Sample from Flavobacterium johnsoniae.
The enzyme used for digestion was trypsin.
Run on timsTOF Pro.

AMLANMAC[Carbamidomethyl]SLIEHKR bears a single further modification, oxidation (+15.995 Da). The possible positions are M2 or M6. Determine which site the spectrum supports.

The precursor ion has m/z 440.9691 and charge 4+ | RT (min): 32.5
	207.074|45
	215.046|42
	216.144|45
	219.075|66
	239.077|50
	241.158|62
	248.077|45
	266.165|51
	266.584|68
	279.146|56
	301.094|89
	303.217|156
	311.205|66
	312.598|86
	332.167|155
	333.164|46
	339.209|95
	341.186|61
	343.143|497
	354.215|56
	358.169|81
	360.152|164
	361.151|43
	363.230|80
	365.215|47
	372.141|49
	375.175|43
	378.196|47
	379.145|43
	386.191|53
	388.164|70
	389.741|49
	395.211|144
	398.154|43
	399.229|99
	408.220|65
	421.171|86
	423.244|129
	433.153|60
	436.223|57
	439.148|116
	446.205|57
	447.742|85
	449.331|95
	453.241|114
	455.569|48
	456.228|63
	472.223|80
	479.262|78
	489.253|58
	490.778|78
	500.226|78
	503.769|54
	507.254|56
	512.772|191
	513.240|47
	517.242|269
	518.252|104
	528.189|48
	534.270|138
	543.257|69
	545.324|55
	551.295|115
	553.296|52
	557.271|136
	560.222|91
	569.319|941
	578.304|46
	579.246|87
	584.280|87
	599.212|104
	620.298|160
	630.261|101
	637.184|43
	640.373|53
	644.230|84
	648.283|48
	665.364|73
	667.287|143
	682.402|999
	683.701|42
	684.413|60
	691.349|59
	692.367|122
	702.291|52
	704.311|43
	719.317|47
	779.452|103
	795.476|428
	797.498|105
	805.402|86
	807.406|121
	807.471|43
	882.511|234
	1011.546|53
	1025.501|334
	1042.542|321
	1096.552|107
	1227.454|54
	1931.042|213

Position of the modification: M2. Written out: AM[Oxidation]LANMAC[Carbamidomethyl]SLIEHKR. On the basis of b3 at 332.167 and b5 at 517.242, the site that fits is M2, not M6.

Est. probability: 98%
Explained peaks:
303.217 y2
332.167 b3
343.143 int(C[Carbamidomethyl]SL-H2O)
361.151 int(C[Carbamidomethyl]SL)
388.164 int(ANMA)
423.244 y3-NH3
446.205 int(M[Oxidation]LAN)
453.241 b5-CH4SO
500.226 b5-NH3
512.772 y8-H2O(2+)
517.242 b5
551.295 y4-H2O
569.319 y4
584.280 b6-CH4SO
648.283 b6
665.364 y5-NH3
682.402 y5
702.291 b7-NH3
719.317 b7
795.476 y6
882.511 y7
1025.501 y8-NH3
1042.542 y8
1096.552 y9-NH3